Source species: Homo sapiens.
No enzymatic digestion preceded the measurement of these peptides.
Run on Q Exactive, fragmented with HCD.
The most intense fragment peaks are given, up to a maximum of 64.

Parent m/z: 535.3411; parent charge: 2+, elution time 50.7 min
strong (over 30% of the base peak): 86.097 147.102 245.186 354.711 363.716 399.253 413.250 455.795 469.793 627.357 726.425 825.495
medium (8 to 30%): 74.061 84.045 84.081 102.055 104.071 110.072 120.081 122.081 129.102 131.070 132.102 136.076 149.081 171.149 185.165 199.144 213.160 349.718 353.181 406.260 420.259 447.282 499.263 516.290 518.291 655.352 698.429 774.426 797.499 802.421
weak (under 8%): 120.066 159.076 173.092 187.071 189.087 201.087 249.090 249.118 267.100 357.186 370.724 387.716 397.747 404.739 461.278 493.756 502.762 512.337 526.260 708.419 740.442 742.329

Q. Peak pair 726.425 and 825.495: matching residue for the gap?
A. A gap of 99.070 fits valine (V), residue mass 99.068.

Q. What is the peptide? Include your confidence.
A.
1. REVNKVVIL (confidence 95%)

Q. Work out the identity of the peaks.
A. 132.102 [y1]; 245.186 [y2]; 499.263 [b4]; 627.357 [b5]; 726.425 [b6]; 363.716 [b6^2]; 825.495 [b7]; 413.250 [b7^2]; 469.793 [b8^2]; 708.419 [b6-H2O]; 354.711 [b6-H2O^2]; 404.739 [b7-NH3^2]; 461.278 [b8-NH3^2]; 698.429 [a6]; 797.499 [a7]; 84.045 [E-H2O immonium]; 84.081 [K-NH3 immonium]; 86.097 [L/I immonium]; 102.055 [E immonium]